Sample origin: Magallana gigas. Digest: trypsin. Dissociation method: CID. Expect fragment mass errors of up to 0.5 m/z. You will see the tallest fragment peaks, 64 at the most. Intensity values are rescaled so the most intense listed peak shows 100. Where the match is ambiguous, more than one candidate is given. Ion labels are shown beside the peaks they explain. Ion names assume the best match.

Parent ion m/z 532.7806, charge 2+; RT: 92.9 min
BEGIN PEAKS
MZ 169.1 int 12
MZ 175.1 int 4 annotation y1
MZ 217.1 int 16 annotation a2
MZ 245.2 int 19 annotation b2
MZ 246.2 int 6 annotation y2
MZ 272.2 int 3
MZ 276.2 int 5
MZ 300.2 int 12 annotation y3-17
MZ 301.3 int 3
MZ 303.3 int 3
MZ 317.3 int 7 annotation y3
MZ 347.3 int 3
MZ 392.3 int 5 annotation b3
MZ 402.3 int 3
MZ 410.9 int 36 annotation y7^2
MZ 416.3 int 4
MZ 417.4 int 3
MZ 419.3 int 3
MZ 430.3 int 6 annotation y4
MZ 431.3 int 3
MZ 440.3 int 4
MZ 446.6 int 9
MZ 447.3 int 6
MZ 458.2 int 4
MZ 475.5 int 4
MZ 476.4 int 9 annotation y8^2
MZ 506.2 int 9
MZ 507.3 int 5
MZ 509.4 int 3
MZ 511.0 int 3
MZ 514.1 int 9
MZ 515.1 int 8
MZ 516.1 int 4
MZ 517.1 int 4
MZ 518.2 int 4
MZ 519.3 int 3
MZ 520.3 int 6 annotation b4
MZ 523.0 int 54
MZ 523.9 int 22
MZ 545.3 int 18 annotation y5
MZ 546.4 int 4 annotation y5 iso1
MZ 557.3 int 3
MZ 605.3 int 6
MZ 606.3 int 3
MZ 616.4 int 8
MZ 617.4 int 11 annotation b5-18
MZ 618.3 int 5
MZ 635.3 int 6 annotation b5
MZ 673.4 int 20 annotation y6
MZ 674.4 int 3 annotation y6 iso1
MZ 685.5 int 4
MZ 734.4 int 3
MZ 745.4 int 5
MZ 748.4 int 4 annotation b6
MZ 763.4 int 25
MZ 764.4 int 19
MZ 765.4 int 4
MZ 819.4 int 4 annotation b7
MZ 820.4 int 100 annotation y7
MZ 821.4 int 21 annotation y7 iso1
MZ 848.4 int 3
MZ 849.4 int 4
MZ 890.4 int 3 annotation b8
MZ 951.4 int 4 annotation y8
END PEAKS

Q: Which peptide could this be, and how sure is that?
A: LMFQDLAAR [very strong]

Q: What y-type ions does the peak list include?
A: y1, y2, y3, y4, y5, y6, y7 and y8.